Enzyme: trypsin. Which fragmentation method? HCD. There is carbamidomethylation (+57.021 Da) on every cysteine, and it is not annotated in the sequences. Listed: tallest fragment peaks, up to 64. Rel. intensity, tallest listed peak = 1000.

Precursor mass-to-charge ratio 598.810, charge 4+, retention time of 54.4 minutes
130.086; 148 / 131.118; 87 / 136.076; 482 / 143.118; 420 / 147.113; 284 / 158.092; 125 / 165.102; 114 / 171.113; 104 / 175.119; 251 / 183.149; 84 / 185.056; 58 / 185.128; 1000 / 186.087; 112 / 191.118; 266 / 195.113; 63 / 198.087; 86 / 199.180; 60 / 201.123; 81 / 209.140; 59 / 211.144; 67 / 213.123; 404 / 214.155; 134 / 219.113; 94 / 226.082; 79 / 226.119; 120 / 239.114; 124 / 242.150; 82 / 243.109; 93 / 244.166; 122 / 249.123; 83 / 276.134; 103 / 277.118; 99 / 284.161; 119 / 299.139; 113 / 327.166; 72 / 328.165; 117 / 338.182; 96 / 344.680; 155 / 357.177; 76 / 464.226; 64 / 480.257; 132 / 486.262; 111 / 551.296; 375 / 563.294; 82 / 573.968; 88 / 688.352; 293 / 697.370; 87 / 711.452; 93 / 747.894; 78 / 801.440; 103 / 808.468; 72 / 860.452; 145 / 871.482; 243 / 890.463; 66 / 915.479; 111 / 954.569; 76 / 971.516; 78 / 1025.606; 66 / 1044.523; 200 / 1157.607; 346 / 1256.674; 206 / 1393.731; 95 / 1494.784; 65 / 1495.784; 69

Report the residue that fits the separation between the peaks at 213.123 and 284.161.
Delta = 71.038; match: alanine (A) (residue mass 71.037).

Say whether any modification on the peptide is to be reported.
Yes, list acetylation on the N-terminus.

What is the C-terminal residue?
Arginine, symbol R.

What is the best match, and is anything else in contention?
{"[Acetyl]-AVAFQNPQTHVIENLHAAAYR": "confident"}

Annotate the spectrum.
- imm Y, 136.076
- VA-CO internal, 143.118
- y1-NH3, 158.092
- VA internal, 171.113
- y1, 175.119
- a2, 185.128
- AF-CO internal, 191.118
- b2-H2O, 195.113
- b2, 213.123
- AF internal, 219.113
- PQ internal, 226.119
- TH internal, 239.114
- QN internal, 243.109
- FQ internal, 276.134
- b3, 284.161
- PQT internal, 327.166
- y2, 338.182
- y6 2+, 344.680
- IEN internal, 357.177
- PQTH internal, 464.226
- y4, 480.257
- y5, 551.296
- PQTHV internal, 563.294
- y15 3+, 573.968
- y6, 688.352
- y12 2+, 697.370
- y13 2+, 747.894
- y7, 801.440
- y15 2+, 860.452
- y8, 915.479
- y9, 1044.523
- y10, 1157.607
- y11, 1256.674
- y12, 1393.731
- y13, 1494.784
- y13 13C, 1495.784

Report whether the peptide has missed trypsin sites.
No site was missed.

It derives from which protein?
Cytochrome b-c1 complex subunit 2, mitochondrial (UQCRC2, P22695), residues 163 to 183.

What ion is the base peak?
Ion: a2. m/z: 185.128. Corresponds to the first 2 residues (AV), charge 1+, minus CO.